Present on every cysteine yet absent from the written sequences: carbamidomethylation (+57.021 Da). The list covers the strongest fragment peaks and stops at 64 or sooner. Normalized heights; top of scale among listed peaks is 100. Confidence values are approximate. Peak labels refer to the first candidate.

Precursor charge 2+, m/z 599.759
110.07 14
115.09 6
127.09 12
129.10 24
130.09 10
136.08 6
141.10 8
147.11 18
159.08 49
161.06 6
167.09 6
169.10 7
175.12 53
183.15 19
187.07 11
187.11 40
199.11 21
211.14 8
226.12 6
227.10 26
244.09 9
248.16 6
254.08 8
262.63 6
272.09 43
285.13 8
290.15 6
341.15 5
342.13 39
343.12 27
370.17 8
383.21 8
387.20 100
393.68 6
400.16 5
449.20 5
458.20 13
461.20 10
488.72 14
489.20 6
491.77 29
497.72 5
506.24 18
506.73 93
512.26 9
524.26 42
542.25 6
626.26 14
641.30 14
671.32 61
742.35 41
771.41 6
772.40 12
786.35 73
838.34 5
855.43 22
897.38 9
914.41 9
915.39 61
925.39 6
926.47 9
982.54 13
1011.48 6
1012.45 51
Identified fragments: [(110.07, "immonium H"), (141.10, "int. AP-CO"), (159.08, "a2"), (169.10, "int. AP"), (175.12, "y1"), (187.07, "b2"), (199.11, "int. PQ(deam)-CO"), (227.10, "int. PQ(deam)"), (285.13, "int. FH"), (290.15, "y2"), (342.13, "int. PQ(deam)D"), (370.17, "y3-NH3"), (387.20, "y3"), (393.68, "y6²⁺"), (400.16, "int. DFH"), (449.20, "y7-H2O²⁺"), (458.20, "y7²⁺"), (489.20, "int. PQ(deam)DF"), (497.72, "y8-H2O²⁺"), (506.73, "y8²⁺"), (524.26, "y4"), (542.25, "y9²⁺"), (626.26, "int. PQ(deam)DFH"), (671.32, "y5"), (786.35, "y6"), (897.38, "y7-H2O"), (915.39, "y7"), (1012.45, "y8")]
Top hit: DAPQ(deam)DFHPDR
Match probability: 99%
Could also be: nothing close
Mods: deamidation on Q4; Molecular formula: C51H71N15O19; Matched intensity: 62%; Backbone bonds with an ion: 9 of 9; Organism: Homo sapiens; Precursor neutral mass: 1197.503 Da

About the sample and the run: The biological source of the sample is Homo sapiens. Conditions of this sample: clinical group: histologically normal; time: adult; material: platelets; extract: SDS-PAGE gel protein fractionation; method: gel fractionation, LTQ Orbitrap Elite; fraction: 07. The enzyme used for digestion was trypsin. The spectra were recorded with HCD fragmentation.